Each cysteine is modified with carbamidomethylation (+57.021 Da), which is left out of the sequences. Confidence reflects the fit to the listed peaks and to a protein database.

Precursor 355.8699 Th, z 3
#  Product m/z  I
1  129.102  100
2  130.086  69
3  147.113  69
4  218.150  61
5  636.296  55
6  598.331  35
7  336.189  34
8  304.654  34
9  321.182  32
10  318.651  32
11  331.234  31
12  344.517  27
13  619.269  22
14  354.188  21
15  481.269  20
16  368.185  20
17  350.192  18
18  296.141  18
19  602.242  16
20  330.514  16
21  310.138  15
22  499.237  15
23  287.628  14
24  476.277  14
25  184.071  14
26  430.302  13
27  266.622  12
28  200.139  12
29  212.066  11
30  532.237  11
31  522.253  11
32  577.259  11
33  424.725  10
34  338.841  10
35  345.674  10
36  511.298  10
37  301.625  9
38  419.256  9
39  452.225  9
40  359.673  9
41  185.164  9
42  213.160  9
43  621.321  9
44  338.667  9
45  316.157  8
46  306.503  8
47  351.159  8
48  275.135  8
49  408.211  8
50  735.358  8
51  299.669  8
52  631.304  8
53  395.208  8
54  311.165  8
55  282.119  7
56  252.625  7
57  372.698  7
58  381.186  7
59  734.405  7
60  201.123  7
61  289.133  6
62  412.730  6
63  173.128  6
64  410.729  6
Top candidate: NNNRHVLAK, 0.98
Precursor error: +3.7 ppm
Explained intensity: 56%
Cleavages seen: 7 of 8
Organism: Trichoplusia ni
Precursor neutral mass: 1064.588 Da
Peak annotations: y1-H2O (129.102); y1-NH3 (130.086); y1 (147.113); VL-CO internal (185.164); y2-H2O (200.139); y2-NH3 (201.123); b2-NH3 (212.066); VL internal (213.160); y2 (218.150); b5-NH3^2+ (310.138); b5^2+ (318.651); y3 (331.234); precursor-NH3^3+ (350.192); b6-NH3^2+ (359.673); b6^2+ (368.185); NRH internal (408.211); y7^2+ (419.256); b7^2+ (424.725); y4 (430.302); y8^2+ (476.277); b4 (499.237); NNRH internal (522.253); b5-NH3 (619.269); b5 (636.296); b6 (735.358)

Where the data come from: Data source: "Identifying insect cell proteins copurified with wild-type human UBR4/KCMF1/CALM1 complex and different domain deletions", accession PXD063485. The sample was sourced from Trichoplusia ni. Experimental condition: strain: High Five cells; material: purified recombinant human UBR4/KCMF1/CALM1 complex with copurified insect proteins; extract: HisTrap affinity and size-exclusion purification. Proteolysis was carried out with trypsin. These are HCD spectra acquired on Orbitrap Exploris 480.